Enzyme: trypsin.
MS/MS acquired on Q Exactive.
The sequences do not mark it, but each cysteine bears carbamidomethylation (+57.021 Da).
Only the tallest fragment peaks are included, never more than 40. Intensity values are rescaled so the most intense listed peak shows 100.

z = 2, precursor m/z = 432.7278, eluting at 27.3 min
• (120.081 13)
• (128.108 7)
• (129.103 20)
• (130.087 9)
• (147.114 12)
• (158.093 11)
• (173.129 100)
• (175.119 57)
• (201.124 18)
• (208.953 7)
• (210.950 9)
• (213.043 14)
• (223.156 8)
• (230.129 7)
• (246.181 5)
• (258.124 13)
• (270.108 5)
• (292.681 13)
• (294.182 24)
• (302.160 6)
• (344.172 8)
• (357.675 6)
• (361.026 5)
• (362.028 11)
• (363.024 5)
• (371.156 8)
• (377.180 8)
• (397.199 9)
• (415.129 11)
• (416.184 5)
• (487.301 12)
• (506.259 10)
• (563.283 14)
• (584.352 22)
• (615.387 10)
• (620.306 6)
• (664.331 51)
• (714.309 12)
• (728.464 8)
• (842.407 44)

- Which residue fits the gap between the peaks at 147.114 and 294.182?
  The step is 147.068; phenylalanine (F) has residue mass 147.068 and matches it.

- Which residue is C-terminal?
  Lysine, i.e. K.

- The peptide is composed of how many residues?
  8 residues long.

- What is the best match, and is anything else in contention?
  TVTGPDFK
Est. probability: 99%

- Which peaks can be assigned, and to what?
  147.11 is y1+ | 294.18 is y2+ | 506.26 is y4+ | 563.28 is y5+ | 664.33 is y6+ | 201.12 is b2+ | 129.10 is y1-H2O+ | 130.09 is y1-NH3+ | 173.13 is a2+ | 270.11 is int. GPD | 371.16 is int. TGPD | 120.08 is F immonium

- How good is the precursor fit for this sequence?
  m/z calculated: 432.7267. Resulting error: +2.5 ppm.